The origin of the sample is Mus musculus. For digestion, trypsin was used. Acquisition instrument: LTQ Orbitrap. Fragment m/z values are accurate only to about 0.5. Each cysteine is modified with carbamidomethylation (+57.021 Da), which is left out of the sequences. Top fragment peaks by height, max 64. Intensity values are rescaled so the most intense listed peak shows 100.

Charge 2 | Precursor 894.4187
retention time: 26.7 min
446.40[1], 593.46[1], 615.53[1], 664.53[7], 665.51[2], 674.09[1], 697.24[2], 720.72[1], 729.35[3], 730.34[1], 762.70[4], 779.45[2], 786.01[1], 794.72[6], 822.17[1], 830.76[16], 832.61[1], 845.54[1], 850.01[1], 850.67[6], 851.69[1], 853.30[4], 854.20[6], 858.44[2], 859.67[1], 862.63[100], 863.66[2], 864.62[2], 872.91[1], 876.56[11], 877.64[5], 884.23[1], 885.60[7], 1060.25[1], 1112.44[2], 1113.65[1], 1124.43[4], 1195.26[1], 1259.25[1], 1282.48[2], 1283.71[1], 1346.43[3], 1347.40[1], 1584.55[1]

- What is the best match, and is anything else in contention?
  SILQSM(ox)GM(ox)EDAFNKGK, probability 0.99

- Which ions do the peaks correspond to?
  b8-H2O at 862.63, prec-H2O++ at 885.60, y6 at 664.53, y14++ at 794.72, b10 at 1124.43, y12 at 1346.43, y7 at 779.45, y10 at 1112.44, b8-H2O 13C at 863.66, y6 13C at 665.51, y12 13C at 1347.40

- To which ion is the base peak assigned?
  Ion: b8-H2O. m/z: 862.63. Corresponds to the first 8 residues (SILQSMGM), charge 1+ after loss of water.